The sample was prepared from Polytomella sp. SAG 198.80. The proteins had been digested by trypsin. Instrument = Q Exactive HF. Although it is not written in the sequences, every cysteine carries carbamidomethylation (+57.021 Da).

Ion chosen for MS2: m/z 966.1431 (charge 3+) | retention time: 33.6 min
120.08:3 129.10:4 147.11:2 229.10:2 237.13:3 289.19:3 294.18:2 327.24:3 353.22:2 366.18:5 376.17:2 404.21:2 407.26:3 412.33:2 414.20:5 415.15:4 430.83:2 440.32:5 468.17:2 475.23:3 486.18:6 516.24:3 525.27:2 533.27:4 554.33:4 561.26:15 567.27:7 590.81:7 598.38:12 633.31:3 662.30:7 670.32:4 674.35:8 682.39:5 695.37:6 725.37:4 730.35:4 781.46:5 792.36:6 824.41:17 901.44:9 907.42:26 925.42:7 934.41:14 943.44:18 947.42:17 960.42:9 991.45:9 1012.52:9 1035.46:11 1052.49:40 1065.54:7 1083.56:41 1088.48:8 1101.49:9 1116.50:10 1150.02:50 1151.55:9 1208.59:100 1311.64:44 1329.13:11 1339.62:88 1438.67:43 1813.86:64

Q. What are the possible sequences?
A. KVVISAPSN[+0.9840]DAPMFVMGVNNEKYDAAK, 0.90

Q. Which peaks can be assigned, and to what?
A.
imm(F)	120.08
y1-H2O	129.10
y1	147.11
internal PM	229.10
y3	289.19
b3	327.24
internal PMF	376.17
y4	404.21
a4	412.33
internal PSN[+0.9840]D	415.15
b4	440.32
internal PMFV	475.23
b11-H2O++	533.27
y5	567.27
b12++	590.81
b6	598.38
y12++	670.32
y6	695.37
y7	824.41
y16++	907.42
y18-H2O++	991.45
b10	1012.52
y9-NH3	1035.46
y9	1052.49
b11-H2O	1065.54
b11	1083.56
y20++	1101.49
y21++	1150.02
y10	1151.55
y11	1208.59
b13	1311.64
y12	1339.62
y13	1438.67
y16	1813.86

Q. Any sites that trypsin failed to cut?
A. Missed cleavage count: 2; located after K1 and K22.